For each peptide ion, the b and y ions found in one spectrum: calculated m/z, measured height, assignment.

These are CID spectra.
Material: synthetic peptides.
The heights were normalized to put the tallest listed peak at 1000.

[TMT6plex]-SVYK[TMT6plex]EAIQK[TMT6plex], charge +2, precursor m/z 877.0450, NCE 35
mz: 317.202, int: 203 "b1"
mz: 376.276, int: 689 "y1"
mz: 416.271, int: 189 "b2"
mz: 468.800, int: 27 "b4^2"
mz: 504.334, int: 676 "y2"
mz: 533.321, int: 176 "b5^2"
mz: 568.839, int: 243 "b6^2"
mz: 579.334, int: 297 "b3"
mz: 587.882, int: 243 "y6^2"
mz: 617.418, int: 432 "y3"
mz: 625.381, int: 257 "b7^2"
mz: 669.413, int: 351 "y7^2"
mz: 688.456, int: 1000 "y4"
mz: 689.411, int: 608 "b8^2"
mz: 718.948, int: 459 "y8^2"
mz: 817.498, int: 703 "y5"
mz: 936.592, int: 527 "b4"
mz: 1065.635, int: 1000 "b5"
mz: 1136.672, int: 595 "b6"
mz: 1174.756, int: 446 "y6"
mz: 1249.756, int: 852 "b7"
mz: 1337.819, int: 459 "y7"
mz: 1377.814, int: 662 "b8"
mz: 1436.888, int: 176 "y8"

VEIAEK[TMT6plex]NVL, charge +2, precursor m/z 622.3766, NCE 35
mz: 229.118, int: 10 "b2"
mz: 231.170, int: 10 "y2"
mz: 342.202, int: 10 "b3"
mz: 345.213, int: 20 "y3"
mz: 413.239, int: 10 "b4"
mz: 450.274, int: 30 "b6^2"
mz: 451.779, int: 40 "y6^2"
mz: 507.295, int: 130 "b7^2"
mz: 508.321, int: 80 "y7^2"
mz: 542.282, int: 30 "b5"
mz: 556.829, int: 1000 "b8^2"
mz: 572.842, int: 60 "y8^2"
mz: 702.471, int: 10 "y4"
mz: 831.514, int: 20 "y5"
mz: 899.540, int: 30 "b6"
mz: 902.551, int: 20 "y6"
mz: 1013.583, int: 10 "b7"
mz: 1015.635, int: 20 "y7"

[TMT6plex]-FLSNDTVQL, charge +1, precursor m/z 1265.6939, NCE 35
mz: 377.239, int: 50 "b1"
mz: 490.323, int: 120 "b2"
mz: 577.355, int: 80 "b3"
mz: 691.398, int: 100 "b4"
mz: 806.425, int: 940 "b5"
mz: 889.463, int: 110 "y8"
mz: 907.472, int: 540 "b6"
mz: 1006.541, int: 990 "b7"
mz: 1134.599, int: 1000 "b8"

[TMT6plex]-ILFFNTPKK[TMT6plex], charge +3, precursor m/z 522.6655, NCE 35
mz: 188.642, int: 20 "y1^2"
mz: 252.689, int: 90 "y2^2"
mz: 301.215, int: 550 "y3^2"
mz: 343.254, int: 140 "b1"
mz: 351.739, int: 150 "y4^2"
mz: 376.276, int: 730 "y1"
mz: 408.761, int: 120 "y5^2"
mz: 456.338, int: 140 "b2"
mz: 482.295, int: 40 "y6^2"
mz: 504.371, int: 440 "y2"
mz: 555.829, int: 60 "y7^2"
mz: 595.860, int: 100 "b8^2"
mz: 601.423, int: 1000 "y3"
mz: 603.407, int: 640 "b3"
mz: 612.371, int: 110 "y8^2"
mz: 702.471, int: 70 "y4"
mz: 750.475, int: 330 "b4"
mz: 816.514, int: 30 "y5"
mz: 864.518, int: 300 "b5"
mz: 965.566, int: 230 "b6"

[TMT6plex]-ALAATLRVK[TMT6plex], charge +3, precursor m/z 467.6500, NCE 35
mz: 188.642, int: 30 "y1^2"
mz: 238.176, int: 20 "y2^2"
mz: 301.207, int: 140 "b1"
mz: 316.226, int: 20 "y3^2"
mz: 372.768, int: 120 "y4^2"
mz: 376.276, int: 1000 "y1"
mz: 414.291, int: 250 "b2"
mz: 423.292, int: 40 "y5^2"
mz: 458.811, int: 110 "y6^2"
mz: 475.344, int: 710 "y2"
mz: 485.328, int: 320 "b3"
mz: 494.329, int: 150 "y7^2"
mz: 513.337, int: 200 "b8^2"
mz: 550.871, int: 470 "y8^2"
mz: 556.366, int: 430 "b4"
mz: 657.413, int: 490 "b5"
mz: 770.497, int: 130 "b6"
mz: 845.577, int: 30 "y5"
mz: 916.614, int: 10 "y6"
mz: 987.651, int: 20 "y7"

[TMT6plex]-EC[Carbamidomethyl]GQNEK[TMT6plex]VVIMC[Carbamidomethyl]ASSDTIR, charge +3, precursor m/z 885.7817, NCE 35
mz: 359.213, int: 81 "b1"
mz: 389.251, int: 162 "y3"
mz: 504.278, int: 54 "y4"
mz: 519.243, int: 27 "b2"
mz: 520.729, int: 54 "y9^2"
mz: 576.265, int: 54 "b3"
mz: 591.310, int: 54 "y5"
mz: 652.837, int: 297 "b7^2"
mz: 676.339, int: 54 "y12^2"
mz: 678.342, int: 108 "y6"
mz: 702.371, int: 514 "b8^2"
mz: 704.323, int: 108 "b4"
mz: 749.379, int: 81 "y7"
mz: 751.906, int: 541 "b9^2"
mz: 808.448, int: 729 "b10^2"
mz: 818.366, int: 135 "b5"
mz: 854.968, int: 1000 "y13^2"
mz: 873.968, int: 135 "b11^2"
mz: 909.409, int: 162 "y8"
mz: 919.489, int: 81 "y14^2"
mz: 947.409, int: 162 "b6"
mz: 953.983, int: 81 "b12^2"
mz: 976.511, int: 81 "y15^2"
mz: 989.502, int: 108 "b13^2"
mz: 1033.018, int: 81 "b14^2"
mz: 1040.450, int: 351 "y9"
mz: 1069.051, int: 81 "y17^2"
mz: 1076.534, int: 54 "b15^2"
mz: 1134.047, int: 541 "b16^2"
mz: 1149.066, int: 108 "y18^2"
mz: 1153.534, int: 243 "y10"
mz: 1184.571, int: 81 "b17^2"
mz: 1241.113, int: 297 "b18^2"
mz: 1252.602, int: 243 "y11"
mz: 1351.671, int: 81 "y12"
mz: 1615.888, int: 81 "b10"

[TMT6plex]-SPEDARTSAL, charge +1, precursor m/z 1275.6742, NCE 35
mz: 543.298, int: 20 "b3"
mz: 547.320, int: 20 "y5"
mz: 618.357, int: 1000 "y6"
mz: 658.325, int: 110 "b4"
mz: 729.362, int: 20 "b5"
mz: 733.384, int: 130 "y7"
mz: 885.463, int: 90 "b6"
mz: 959.479, int: 100 "y9"
mz: 986.510, int: 10 "b7"
mz: 1073.542, int: 20 "b8"
mz: 1144.580, int: 110 "b9"